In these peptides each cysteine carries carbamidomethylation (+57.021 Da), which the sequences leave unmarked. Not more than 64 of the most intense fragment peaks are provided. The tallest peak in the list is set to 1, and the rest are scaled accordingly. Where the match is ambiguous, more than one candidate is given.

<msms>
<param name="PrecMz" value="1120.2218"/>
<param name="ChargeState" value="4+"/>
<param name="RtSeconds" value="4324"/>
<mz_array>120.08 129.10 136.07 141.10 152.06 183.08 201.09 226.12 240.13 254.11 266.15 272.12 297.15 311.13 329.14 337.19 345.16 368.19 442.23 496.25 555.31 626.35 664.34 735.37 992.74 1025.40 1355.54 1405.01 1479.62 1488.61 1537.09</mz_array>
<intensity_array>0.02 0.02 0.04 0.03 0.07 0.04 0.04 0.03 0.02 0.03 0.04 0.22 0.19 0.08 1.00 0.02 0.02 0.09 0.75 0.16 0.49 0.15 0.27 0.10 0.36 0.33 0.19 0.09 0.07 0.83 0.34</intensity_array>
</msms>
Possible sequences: no reliable match
Precursor neutral mass: 4476.858 Da

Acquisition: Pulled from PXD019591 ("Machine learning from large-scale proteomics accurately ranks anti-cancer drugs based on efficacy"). The sample under study is from Homo sapiens. The sample: material: cancer cell line. Digestion protease: trypsin. Measurements were performed with Q Exactive Plus as the instrument.